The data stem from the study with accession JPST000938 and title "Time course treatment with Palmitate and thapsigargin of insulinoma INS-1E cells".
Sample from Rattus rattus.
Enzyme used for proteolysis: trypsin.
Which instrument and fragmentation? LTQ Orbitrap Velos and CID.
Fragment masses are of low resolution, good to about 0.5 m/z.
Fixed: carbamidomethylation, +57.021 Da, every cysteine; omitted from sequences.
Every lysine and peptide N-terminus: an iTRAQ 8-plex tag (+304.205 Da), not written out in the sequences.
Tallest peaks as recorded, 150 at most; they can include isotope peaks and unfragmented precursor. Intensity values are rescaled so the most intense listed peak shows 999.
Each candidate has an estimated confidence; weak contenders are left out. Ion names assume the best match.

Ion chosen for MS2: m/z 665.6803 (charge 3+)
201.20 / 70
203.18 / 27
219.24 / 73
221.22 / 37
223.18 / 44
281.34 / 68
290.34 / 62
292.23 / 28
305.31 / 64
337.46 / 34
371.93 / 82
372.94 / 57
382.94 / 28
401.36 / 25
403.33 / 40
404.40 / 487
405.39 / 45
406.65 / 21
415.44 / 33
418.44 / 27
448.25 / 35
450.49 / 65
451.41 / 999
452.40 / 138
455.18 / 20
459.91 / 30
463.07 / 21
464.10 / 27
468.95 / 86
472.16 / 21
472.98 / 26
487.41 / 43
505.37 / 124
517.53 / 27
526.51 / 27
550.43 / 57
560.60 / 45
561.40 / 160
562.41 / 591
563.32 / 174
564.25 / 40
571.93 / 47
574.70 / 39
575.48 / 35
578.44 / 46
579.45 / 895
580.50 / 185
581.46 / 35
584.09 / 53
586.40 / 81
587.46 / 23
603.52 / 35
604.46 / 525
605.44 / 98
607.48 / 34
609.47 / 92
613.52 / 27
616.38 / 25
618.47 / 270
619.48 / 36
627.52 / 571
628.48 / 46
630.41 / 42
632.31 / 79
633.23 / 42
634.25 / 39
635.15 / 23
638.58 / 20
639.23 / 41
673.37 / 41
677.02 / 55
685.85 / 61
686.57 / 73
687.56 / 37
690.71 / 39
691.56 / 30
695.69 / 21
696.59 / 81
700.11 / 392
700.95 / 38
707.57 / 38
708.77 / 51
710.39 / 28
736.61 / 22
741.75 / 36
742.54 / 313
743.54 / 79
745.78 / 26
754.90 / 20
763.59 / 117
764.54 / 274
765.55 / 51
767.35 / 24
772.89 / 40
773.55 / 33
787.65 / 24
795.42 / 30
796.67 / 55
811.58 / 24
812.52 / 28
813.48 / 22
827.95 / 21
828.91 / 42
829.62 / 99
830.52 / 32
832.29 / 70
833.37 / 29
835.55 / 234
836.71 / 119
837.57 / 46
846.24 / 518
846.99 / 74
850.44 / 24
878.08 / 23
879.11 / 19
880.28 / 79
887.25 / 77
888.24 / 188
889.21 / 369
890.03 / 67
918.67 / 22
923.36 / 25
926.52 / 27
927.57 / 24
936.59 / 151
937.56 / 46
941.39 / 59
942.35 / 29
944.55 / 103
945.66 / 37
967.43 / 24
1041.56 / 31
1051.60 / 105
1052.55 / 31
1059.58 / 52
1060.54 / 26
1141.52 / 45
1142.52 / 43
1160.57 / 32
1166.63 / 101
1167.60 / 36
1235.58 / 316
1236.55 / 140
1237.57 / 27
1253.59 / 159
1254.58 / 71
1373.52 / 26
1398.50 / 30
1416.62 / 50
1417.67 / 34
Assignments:
451.41  y1 +K
579.45  y2 +Q
742.54  y3 +Y
371.93  y3^2+
829.62  y4 +S
944.55  y5 +D
1059.58  y6 +D
1160.57  y7 +T
616.38  y8^2+ +A
696.59  y9^2+ +C
404.40  b1 +V
505.37  b2 +T
604.46  b3 +V
764.54  b4 +C
835.55  b5 +A
936.59  b6 +T
468.95  b6^2+
1051.60  b7 +D
1166.63  b8 +D
1253.59  b9 +S
627.52  b9^2+
561.40  y2-H2O
562.41  y2-NH3
926.52  y5-H2O
487.41  b2-H2O
586.40  b3-H2O
618.47  b9-H2O^2+
700.11  b10-H2O^2+
405.39  b1 13C
452.40  y1 13C
563.32  y2-NH3 13C
580.50  y2 13C
587.46  b3-H2O 13C
605.44  b3 13C
743.54  y3 13C
765.55  b4 13C
830.52  y4 13C
836.71  b5 13C
937.56  b6 13C
945.66  y5 13C
1052.55  b7 13C
1060.54  y6 13C
1167.60  b8 13C
1254.58  b9 13C
Best match: VTVCATDDSYQK
Certainty: 0.99
PTMs: only the fixed ones
Error: -2.5 ppm
Bonds covered: 11 of 11
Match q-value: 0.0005
Protein: Elongation factor for RNA polymerase II (Ell, D4A753)
Residues the ladder does not order: none